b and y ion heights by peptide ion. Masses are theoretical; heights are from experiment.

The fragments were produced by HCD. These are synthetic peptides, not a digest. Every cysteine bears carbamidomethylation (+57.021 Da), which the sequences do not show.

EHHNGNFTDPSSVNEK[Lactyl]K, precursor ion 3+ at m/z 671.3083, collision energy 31
    147.1128=22.4% y(1)
    267.1088=13.2% b(2)
    345.1411=9.7% b(6)++
    347.2289=18.8% y(2)
    404.1677=16.6% b(3)
    418.6754=22.9% b(7)++
    469.1992=8.2% b(8)++
    476.2715=9.5% y(3)
    480.7535=100.0% y(8)++
    518.2106=25.7% b(4)
    526.7126=12.4% b(9)++
    575.2321=7.0% b(5)
    575.2390=7.0% b(10)++
    590.3144=39.2% y(4)
    662.3250=24.5% y(11)++
    689.2750=16.8% b(6)
    719.3464=3.3% y(12)++
    776.4149=33.0% y(6)
    836.3434=12.5% b(7)
    863.4469=27.2% y(7)
    937.3911=2.7% b(8)
    960.4996=91.4% y(8)
    1052.4181=8.6% b(9)
    1075.5266=23.0% y(9)
    1176.5742=11.8% y(10)

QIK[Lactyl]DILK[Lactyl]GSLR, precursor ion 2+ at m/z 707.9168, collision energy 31
    175.1190=100.0% y(1)
    242.1499=25.5% b(2)
    288.2030=5.6% y(2)
    335.6921=5.9% b(5)++
    432.2565=77.2% y(4)
    557.2930=3.5% b(4)
    564.3190=1.6% b(9)++
    587.3455=2.4% y(9)++
    620.8610=7.4% b(10)++
    632.3726=42.0% y(5)
    643.8876=4.1% y(10)++
    745.4567=80.4% y(6)
    858.5407=18.0% y(7)
    973.5677=69.2% y(8)
    1173.6837=50.3% y(9)
    1286.7678=3.7% y(10)

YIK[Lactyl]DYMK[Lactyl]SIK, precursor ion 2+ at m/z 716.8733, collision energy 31
    147.1128=46.1% y(1)
    260.1969=8.0% y(2)
    277.1547=12.2% b(2)
    347.2289=33.3% y(3)
    477.2708=20.5% b(3)
    547.3450=20.6% y(4)
    578.7996=19.5% y(8)++
    587.2784=2.3% b(8)++
    592.2977=3.3% b(4)
    635.3416=9.6% y(9)++
    678.3855=22.2% y(5)
    755.3610=1.8% b(5)
    841.4488=46.6% y(6)
    956.4758=53.3% y(7)
    1156.5918=100.0% y(8)
    1269.6759=1.6% y(9)

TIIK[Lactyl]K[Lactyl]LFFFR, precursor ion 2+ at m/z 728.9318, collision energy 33
    175.1190=28.6% y(1)
    215.1390=64.4% b(2)
    322.1874=20.0% y(2)
    328.2231=6.9% b(3)
    469.2558=32.0% y(3)
    528.3392=4.2% b(4)
    565.3239=10.0% y(7)++
    616.3242=48.8% y(4)
    621.8659=3.2% y(8)++
    728.4553=4.4% b(5)
    729.4083=62.5% y(5)
    929.5244=100.0% y(6)
    1129.6405=93.9% y(7)
    1242.7245=86.4% y(8)

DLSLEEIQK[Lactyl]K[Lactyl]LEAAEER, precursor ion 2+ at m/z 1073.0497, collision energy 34
    175.1190=28.8% y(1)
    229.1183=28.2% b(2)
    304.1616=49.9% y(2)
    316.1503=39.9% b(3)
    429.2344=9.0% b(4)
    433.2041=29.8% y(3)
    504.2412=34.1% y(4)
    509.2642=1.9% y(8)++
    558.2770=17.9% b(5)
    575.2784=64.9% y(5)
    664.8508=4.5% b(10)++
    687.3196=22.7% b(6)
    704.3210=60.8% y(6)
    800.4036=7.6% b(7)
    817.4050=70.1% y(7)
    928.4622=2.1% b(8)
    1017.5211=100.0% y(8)
    1128.5782=10.2% b(9)
    1217.6372=87.0% y(9)
    1328.6943=30.5% b(10)
    1345.6958=96.0% y(10)
    1458.7799=50.4% y(11)
    1570.8210=5.2% b(12)
    1587.8224=38.7% y(12)
    1716.8650=27.8% y(13)
    1916.9811=4.2% y(15)